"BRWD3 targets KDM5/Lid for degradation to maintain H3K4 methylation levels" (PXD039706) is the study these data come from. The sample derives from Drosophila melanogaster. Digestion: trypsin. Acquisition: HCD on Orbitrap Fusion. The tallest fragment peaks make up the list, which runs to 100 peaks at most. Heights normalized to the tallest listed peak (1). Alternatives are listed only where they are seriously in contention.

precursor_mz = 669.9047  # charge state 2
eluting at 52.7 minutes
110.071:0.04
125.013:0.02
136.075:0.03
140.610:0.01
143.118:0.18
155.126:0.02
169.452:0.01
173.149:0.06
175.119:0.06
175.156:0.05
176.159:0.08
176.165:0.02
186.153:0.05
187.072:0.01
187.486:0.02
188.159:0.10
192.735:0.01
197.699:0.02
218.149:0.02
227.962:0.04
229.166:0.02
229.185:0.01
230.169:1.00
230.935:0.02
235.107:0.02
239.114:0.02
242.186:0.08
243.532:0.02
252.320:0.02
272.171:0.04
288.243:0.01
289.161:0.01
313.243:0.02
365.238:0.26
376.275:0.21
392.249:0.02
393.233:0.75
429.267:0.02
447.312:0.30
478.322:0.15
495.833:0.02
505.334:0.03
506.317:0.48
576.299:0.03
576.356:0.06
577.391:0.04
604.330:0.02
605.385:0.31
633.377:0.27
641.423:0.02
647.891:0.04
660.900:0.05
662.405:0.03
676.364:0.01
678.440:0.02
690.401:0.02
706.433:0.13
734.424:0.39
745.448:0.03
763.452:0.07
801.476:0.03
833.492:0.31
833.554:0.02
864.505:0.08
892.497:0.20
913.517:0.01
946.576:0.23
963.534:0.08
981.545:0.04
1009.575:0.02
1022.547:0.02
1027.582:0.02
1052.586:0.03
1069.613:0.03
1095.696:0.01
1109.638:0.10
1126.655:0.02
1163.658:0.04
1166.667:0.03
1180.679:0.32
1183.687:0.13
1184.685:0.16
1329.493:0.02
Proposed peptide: (+229.16)-YIVTGEAK(+229.16)
Estimated confidence: 0.99
PTMs: a TMT 6/10/11-plex tag on the N-terminus and a TMT 6/10/11-plex tag on K8 | Elemental formula: C56[13C]8H105N11[15N]2O17 | Monoisotopic mass: 1337.7960 Da | Mass error: -0.9 ppm | Measured neutral mass: 1337.795 Da
Peak identities: 136.075 (imm Y) | 187.072 (int. GE) | 230.169 (tag ion) | 365.238 (a1) | 376.275 (y1) | 393.233 (b1) | 447.312 (y2) | 478.322 (a2) | 506.317 (b2) | 576.356 (y3) | 577.391 (a3) | 605.385 (b3) | 633.377 (y4) | 660.900 (p-H2O++) | 678.440 (a4) | 706.433 (b4) | 734.424 (y5) | 745.448 (b5-H2O) | 763.452 (b5) | 833.492 (y6) | 864.505 (a6) | 892.497 (b6) | 946.576 (y7) | 963.534 (b7)